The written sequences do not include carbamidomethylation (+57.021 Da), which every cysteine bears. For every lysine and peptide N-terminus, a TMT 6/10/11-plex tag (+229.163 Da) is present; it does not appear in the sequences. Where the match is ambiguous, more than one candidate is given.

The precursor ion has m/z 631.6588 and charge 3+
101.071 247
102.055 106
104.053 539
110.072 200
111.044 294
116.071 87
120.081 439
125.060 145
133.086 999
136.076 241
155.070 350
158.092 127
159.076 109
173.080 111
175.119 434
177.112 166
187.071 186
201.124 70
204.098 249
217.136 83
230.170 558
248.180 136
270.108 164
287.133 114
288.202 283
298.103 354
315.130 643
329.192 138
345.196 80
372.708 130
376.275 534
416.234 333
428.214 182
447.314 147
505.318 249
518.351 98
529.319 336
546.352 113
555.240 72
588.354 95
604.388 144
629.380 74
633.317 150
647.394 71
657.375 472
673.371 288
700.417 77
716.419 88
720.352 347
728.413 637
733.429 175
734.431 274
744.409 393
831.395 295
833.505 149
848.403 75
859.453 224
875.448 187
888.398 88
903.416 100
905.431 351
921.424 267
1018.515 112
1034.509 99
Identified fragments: 175.119 y1, 288.202 y2, 633.317 y5, 720.352 y6, 848.403 y7, 905.431 y8, 1018.515 y9, 416.234 b2, 529.319 b3, 657.375 b4, 728.413 b5, 875.448 b6, 158.092 y1-NH3, 888.398 y8-NH3, 629.380 a4, 700.417 a5, 101.071 immonium Q, 102.055 immonium E, 104.053 immonium M, 230.170 tag ion
Match: GELQAM(+15.99)LGQSSEELR (prob. 0.99)
Molecular formula: C75[13C]4H134N21[15N]O29S
Calculated mass: 1891.9512 Da
Share of listed intensity explained: 37%
Bond coverage: 11 of 14
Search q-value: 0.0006

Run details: Organism(s): Canis lupus familiaris. Conditions of this sample: material: cerebrospinal fluid. The sample was digested using trypsin. Spectra were acquired on Q Exactive Plus.